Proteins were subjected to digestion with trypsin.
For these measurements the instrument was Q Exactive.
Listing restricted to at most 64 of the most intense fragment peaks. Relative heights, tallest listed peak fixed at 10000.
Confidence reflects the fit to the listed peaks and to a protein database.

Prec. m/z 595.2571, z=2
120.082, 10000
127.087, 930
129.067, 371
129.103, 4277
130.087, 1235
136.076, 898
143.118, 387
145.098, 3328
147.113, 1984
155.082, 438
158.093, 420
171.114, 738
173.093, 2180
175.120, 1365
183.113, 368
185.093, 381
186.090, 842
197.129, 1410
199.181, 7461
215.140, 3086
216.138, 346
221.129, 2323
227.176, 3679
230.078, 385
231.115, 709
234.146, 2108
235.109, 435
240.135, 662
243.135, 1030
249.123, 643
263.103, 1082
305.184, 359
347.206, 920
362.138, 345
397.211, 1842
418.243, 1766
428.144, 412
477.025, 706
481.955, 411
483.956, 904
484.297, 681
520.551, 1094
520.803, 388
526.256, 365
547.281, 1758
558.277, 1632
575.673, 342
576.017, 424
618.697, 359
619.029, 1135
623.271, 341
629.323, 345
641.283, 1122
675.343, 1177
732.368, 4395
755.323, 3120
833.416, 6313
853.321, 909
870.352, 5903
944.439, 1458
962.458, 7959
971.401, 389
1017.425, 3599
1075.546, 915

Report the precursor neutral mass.
The m/z less the proton mass (1.00728), all multiplied by 2, is 1188.500 Da.

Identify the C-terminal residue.
Lysine (K).

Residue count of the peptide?
10 residues long.

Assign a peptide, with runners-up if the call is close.
#1 ATFDNS[+27.9949]EYSK (90%)

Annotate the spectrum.
immonium F (120.082), y1-H2O (129.103), y1-NH3 (130.087), immonium Y (136.076), a2 (145.098), y1 (147.113), b2-H2O (155.082), b2 (173.093), y2-H2O (216.138), y2 (234.146), y3 (397.211), y4 (526.256), y5-H2O (623.271), y5 (641.283), y6 (755.323), y7-NH3 (853.321), y7 (870.352), y8 (1017.425)

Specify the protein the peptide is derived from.
Sedoheptulose-1,7-bisphosphatase, chloroplastic (At3g55800, P46283), residues 268 to 277; it is shared, with other genes numbering 1.